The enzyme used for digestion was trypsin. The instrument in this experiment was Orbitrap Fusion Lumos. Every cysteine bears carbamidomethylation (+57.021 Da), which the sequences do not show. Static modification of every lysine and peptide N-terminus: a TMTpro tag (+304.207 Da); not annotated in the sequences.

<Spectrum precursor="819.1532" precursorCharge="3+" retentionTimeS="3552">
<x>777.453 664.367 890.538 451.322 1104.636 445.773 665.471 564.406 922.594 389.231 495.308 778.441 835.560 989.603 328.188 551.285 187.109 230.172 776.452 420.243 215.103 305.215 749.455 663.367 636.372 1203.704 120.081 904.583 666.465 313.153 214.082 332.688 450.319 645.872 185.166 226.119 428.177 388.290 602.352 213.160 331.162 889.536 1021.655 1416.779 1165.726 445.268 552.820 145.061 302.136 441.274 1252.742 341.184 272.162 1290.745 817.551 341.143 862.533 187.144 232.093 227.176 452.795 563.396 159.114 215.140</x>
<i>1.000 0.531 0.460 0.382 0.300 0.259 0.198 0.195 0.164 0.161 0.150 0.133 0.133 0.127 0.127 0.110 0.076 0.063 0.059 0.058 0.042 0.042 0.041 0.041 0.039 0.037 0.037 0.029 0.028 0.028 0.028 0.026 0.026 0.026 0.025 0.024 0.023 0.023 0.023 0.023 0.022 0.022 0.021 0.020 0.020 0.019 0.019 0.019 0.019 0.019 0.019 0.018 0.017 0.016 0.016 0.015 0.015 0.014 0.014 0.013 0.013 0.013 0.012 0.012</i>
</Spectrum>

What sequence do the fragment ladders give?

With m/z 819.1532 and charge 3+, the precursor has a neutral mass of 2454.438 Da.

y ions: C-terminus first, starting mass water plus a proton (19.018):
y1 451.322: +432.304 = K(+304.21)
y2 564.406: +113.084 = L/I
y? 835.560: +271.154 = residues left unassigned
y? 922.594: +87.034 = S
y? 1021.655: +99.061 = V
y? 1165.726: +144.071 = a gap consistent with G + S
y? 1252.742: +87.016 = S
Remaining mass between the last y ion and MH+: 1202.70 = residues left unassigned

Reading the b ions from the N-terminus, with a proton (1.007) as the start:
b1 420.243: +419.236 = D with the terminal +304.21
b2 551.285: +131.042 = M
b3 664.367: +113.082 = L/I
b4 777.453: +113.086 = L/I
b5 890.538: +113.085 = L/I
b6 989.603: +99.065 = V
b7 1104.636: +115.033 = D
b8 1203.704: +99.068 = V
b9 1290.745: +87.041 = S

From these steps alone: DMLLLVDVS(144.071 Da)VS(271.154 Da)LK. Any L could be I.

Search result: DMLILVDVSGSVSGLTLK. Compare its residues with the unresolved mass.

GS weighs 144.053, for the gap of 144.071.
GLT weighs 271.153, for the gap of 271.154.
Calculated mass 2454.426 Da; observed 2454.438 Da.

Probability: 99%
Fragment matches:
b4	777.453
b3	664.367
b5	890.538
y1	451.322
b7	1104.636
y2	564.406
y6	922.594
y5	835.560
b6	989.603
int LVD	328.188
b2	551.285
int VS	187.109
b1	420.243
int VD	215.103
whole tag	305.215
a4	749.455
a3	636.372
b8	1203.704
y6-H2O	904.583
int SGS-H2O	214.082
int LV-CO	185.166
int LV	213.160
int VSGS	331.162
y7	1021.655
b11-H2O	1416.779
y9	1165.726
int SG	145.061
int DVS	302.136
int ILVD	441.274
y10	1252.742
int GLT	272.162
b9	1290.745
y5-H2O	817.551
int LT-CO	187.144
int SGS	232.093
int LI	227.176
y6-H2O++	452.795
int VS-CO	159.114
int LT	215.140